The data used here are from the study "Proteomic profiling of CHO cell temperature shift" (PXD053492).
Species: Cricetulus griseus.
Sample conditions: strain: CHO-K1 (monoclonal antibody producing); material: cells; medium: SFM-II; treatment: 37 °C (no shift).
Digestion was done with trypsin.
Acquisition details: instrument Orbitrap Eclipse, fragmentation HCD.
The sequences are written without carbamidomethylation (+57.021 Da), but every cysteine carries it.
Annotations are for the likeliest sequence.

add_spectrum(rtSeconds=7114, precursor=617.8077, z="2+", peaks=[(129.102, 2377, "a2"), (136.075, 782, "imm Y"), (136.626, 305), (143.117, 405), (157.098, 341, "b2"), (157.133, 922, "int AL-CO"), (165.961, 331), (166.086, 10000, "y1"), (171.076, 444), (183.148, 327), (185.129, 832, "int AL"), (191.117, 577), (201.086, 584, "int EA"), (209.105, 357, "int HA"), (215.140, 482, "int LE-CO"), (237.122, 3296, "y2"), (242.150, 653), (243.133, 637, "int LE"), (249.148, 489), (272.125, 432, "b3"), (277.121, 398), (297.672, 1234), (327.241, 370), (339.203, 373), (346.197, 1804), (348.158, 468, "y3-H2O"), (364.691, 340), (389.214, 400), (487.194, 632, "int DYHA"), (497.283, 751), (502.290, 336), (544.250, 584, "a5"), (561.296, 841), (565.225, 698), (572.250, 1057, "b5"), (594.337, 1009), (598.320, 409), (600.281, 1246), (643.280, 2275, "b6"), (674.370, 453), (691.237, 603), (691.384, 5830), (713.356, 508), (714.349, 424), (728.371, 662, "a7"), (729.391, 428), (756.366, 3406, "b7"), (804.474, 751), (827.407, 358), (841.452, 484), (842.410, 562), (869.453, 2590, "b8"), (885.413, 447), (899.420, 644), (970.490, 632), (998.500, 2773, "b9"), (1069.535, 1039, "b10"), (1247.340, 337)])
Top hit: GVDYHALLEAF
Assignment confidence: secure
Molecular formula: C58H83N13O17; Calculated monoisotopic mass: 1233.6030 Da; Backbone bonds with an ion: 8 of 10; Protein match: Deoxyhypusine synthase (Dhps, G3HCV7); Location: 39-49; Species: Cricetulus griseus; Measured neutral mass: 1233.601 Da; Cleavage: one end was not made by the enzyme; Order not shown by the fragments: G1-V2, Y4-H5